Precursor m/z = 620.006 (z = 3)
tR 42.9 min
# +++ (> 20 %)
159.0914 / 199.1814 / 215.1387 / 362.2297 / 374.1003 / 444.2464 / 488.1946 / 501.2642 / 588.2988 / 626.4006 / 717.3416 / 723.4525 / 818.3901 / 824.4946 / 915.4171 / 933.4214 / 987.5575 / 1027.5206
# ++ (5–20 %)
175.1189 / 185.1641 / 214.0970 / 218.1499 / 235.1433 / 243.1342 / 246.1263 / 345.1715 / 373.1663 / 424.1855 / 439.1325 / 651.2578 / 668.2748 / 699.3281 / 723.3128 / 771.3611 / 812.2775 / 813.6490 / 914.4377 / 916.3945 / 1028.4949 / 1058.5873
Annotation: y1 +R (175.1189), y6 (626.4006), y7 +P (723.4525), y7²⁺ (362.2297), y8 +T (824.4946), y9 +Y (987.5575), y10 +A (1058.5873), b2 +LE (243.1342), a2 (215.1387)
Assignment: LEIGSNSVAYTPPIGAIR
Posterior probability: 90%
PTMs: none
Molecular formula: C83H136N22O26
Monoisotopic mass: 1856.9996 Da
Bonds covered: 7 of 17
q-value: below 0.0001
Observed mass: 1856.996 Da
Order not fixed by the main ion series: L1-E2, I3-V8, P13-I17

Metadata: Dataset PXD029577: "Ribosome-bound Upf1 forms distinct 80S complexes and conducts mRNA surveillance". Biological source: Saccharomyces cerevisiae. The sample: method: Orbitrap Fusion Lumos, C-terminal FLAG tag dataset. Proteins were cut into peptides with trypsin.